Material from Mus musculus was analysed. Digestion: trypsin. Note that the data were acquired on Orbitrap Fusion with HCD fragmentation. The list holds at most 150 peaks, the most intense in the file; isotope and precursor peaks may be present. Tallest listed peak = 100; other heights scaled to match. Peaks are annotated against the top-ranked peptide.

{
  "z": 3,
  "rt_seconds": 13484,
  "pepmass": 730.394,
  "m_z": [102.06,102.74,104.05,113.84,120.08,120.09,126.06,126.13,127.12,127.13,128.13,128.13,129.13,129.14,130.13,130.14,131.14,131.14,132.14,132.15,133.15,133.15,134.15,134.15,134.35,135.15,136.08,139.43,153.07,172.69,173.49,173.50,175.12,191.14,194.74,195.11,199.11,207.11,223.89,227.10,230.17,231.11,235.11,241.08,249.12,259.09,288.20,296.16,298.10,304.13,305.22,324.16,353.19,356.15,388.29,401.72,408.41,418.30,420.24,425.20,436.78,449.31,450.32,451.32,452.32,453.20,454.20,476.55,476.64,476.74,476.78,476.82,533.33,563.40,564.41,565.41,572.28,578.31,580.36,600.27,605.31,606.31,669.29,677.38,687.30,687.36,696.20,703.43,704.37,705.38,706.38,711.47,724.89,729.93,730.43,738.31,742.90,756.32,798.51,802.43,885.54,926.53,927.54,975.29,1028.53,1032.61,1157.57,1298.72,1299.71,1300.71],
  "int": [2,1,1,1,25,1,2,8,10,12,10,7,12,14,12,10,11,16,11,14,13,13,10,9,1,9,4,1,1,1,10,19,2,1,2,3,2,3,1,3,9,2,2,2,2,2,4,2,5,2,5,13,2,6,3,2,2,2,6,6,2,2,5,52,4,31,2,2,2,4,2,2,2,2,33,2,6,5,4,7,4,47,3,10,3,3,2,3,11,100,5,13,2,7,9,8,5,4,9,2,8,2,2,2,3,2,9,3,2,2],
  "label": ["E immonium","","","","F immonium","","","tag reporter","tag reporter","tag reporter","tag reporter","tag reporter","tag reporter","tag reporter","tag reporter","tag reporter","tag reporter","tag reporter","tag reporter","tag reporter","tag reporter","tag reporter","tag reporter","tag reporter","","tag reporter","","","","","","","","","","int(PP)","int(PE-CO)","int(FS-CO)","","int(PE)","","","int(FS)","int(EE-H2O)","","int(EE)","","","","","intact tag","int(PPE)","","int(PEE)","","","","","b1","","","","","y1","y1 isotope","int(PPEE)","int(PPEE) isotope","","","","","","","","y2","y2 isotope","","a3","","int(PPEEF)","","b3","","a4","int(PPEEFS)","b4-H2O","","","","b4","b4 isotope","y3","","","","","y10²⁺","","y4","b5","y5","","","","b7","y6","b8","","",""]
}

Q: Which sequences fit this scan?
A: [+304.2071]-DGEVPPEEFSSFIK[+304.2071]
Conf.: almost certain

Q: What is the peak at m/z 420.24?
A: Peak m/z 420.24 -> b1: the first residue (D), charge 1+.

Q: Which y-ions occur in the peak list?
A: y1, y2, y3, y4, y5, y6 and y10.